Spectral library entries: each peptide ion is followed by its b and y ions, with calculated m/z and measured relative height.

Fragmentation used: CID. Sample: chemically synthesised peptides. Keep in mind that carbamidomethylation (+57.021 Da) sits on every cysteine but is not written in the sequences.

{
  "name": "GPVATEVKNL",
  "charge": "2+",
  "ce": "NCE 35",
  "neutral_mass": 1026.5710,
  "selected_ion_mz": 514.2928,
  "peaks": {"703.398": [100, "y6"], "774.436": [99, "y7"], "782.441": [67, "b8"], "473.308": [60, "y4"], "374.240": [50, "y3"], "654.346": [48, "b7"], "602.351": [47, "y5"], "325.187": [36, "b4"], "246.145": [33, "y2"], "426.235": [32, "b5"], "448.745": [32, "b9++"], "254.150": [30, "b3"], "896.484": [27, "b9"], "555.277": [26, "b6"], "485.782": [16, "y9++"], "873.504": [15, "y8"], "155.081": [14, "b2"], "437.256": [5, "y8++"], "391.724": [3, "b8++"], "301.679": [1, "y5++"]}
}

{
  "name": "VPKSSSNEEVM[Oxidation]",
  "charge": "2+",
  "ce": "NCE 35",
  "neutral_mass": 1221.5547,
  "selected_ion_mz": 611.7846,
  "peaks": {"1057.516": [100, "b10"], "562.250": [64, "y10++"], "958.448": [42, "b9"], "529.262": [27, "b10++"], "829.405": [19, "b8"], "265.122": [18, "y2"], "479.727": [12, "b9++"], "898.346": [8, "y8"], "700.362": [7, "b7"], "1026.441": [7, "y9"], "325.223": [5, "b3"], "523.207": [5, "y4"], "586.320": [5, "b6"], "394.164": [4, "y3"], "499.287": [4, "b5"], "811.314": [4, "y7"], "513.724": [3, "y9++"], "724.282": [3, "y6"], "415.206": [2, "b8++"], "637.250": [2, "y5"], "1123.494": [2, "y10"]}
}

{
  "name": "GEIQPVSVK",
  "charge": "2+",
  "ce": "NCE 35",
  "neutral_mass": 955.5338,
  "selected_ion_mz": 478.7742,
  "peaks": {"385.742": [100, "y7++"], "529.334": [95, "y5"], "657.393": [58, "y6"], "300.155": [28, "b3"], "428.214": [27, "b4"], "770.477": [27, "y7"], "333.213": [15, "y3"], "187.071": [14, "b2"], "624.335": [11, "b6"], "810.436": [5, "b8"], "711.367": [4, "b7"], "246.181": [3, "y2"], "147.113": [2, "y1"], "329.200": [2, "y6++"], "450.263": [2, "y8++"], "432.282": [1, "y4"]}
}

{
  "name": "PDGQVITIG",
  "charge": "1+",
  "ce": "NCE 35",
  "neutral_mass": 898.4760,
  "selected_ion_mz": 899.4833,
  "peaks": {"824.451": [100, "b8"], "610.320": [75, "b6"], "711.367": [36, "b7"], "497.235": [22, "b5"], "398.167": [16, "b4"], "270.108": [3, "b3"]}
}

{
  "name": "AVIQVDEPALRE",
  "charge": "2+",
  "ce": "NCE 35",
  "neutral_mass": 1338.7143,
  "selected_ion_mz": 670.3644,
  "peaks": {"928.473": [100, "y8"], "829.405": [85, "y7"], "585.336": [62, "y5"], "596.838": [54, "b11++"], "412.255": [33, "b4"], "511.324": [29, "b5"], "755.393": [29, "b7"], "714.378": [28, "y6"], "626.351": [24, "b6"], "1036.567": [19, "b10"], "304.162": [15, "y2"], "923.483": [6, "b9"], "417.246": [5, "y3"], "634.846": [5, "y11++"], "488.283": [4, "y4"], "852.446": [3, "b8"], "464.740": [2, "y8++"], "1192.668": [2, "b11"], "415.206": [1, "y7++"]}
}

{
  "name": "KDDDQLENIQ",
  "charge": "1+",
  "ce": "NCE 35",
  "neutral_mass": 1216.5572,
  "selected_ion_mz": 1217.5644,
  "peaks": {"1071.495": [100, "b9"], "844.368": [23, "b7"], "958.411": [15, "b8"], "715.326": [10, "b6"], "744.389": [5, "y6"], "474.183": [3, "b4"], "1089.469": [3, "y9"], "602.242": [2, "b5"], "859.416": [2, "y7"]}
}

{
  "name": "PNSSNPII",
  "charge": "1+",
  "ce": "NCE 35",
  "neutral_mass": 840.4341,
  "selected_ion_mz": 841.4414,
  "peaks": {"500.210": [100, "b5"], "710.347": [79, "b7"], "342.239": [22, "y3"], "299.135": [16, "b3"], "456.282": [14, "y4"], "597.263": [13, "b6"], "386.167": [7, "b4"], "630.346": [7, "y6"], "744.389": [4, "y7"], "543.314": [3, "y5"]}
}

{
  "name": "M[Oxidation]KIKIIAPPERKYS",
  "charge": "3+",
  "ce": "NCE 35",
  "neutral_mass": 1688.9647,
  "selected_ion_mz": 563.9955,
  "peaks": {"438.732": [100, "y7++"], "876.457": [45, "y7"], "779.405": [37, "y6"], "814.522": [32, "b7"], "707.924": [26, "y12++"], "474.251": [20, "y8++"], "651.382": [20, "y11++"], "276.138": [15, "b2"], "389.222": [14, "b3"], "743.485": [14, "b6"], "390.206": [13, "y6++"], "407.765": [13, "b7++"], "711.437": [13, "b12++"], "456.291": [12, "b8++"], "553.309": [12, "y4"], "530.793": [10, "y9++"], "587.335": [10, "y10++"], "792.968": [10, "b13++"], "517.317": [8, "b4"], "771.972": [8, "y13++"], "630.401": [7, "b5"], "277.158": [6, "y4++"], "372.246": [6, "b6++"], "504.817": [6, "b9++"], "947.495": [6, "y8"], "397.208": [5, "y3"], "647.389": [5, "b11++"], "259.162": [4, "b4++"], "269.113": [4, "y2"], "682.352": [4, "y5"], "199.108": [2, "y3++"], "315.704": [2, "b5++"], "341.680": [2, "y5++"], "1060.579": [2, "y9"]}
}

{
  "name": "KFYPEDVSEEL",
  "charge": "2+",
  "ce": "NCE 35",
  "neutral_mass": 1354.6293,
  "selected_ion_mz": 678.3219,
  "peaks": {"612.775": [100, "b10++"], "879.425": [73, "b7"], "917.410": [66, "y8"], "439.234": [47, "b3"], "1095.499": [39, "b9"], "477.219": [26, "y4"], "665.329": [16, "b5"], "1224.542": [16, "b10"], "966.457": [15, "b8"], "780.356": [12, "b6"], "440.216": [11, "b7++"], "576.288": [9, "y5"], "261.145": [8, "y2"], "548.253": [6, "b9++"], "1080.473": [5, "y9"], "276.171": [4, "b2"], "536.287": [4, "b4"], "691.314": [4, "y6"], "390.187": [2, "y3"], "820.357": [2, "y7"], "333.168": [1, "b5++"]}
}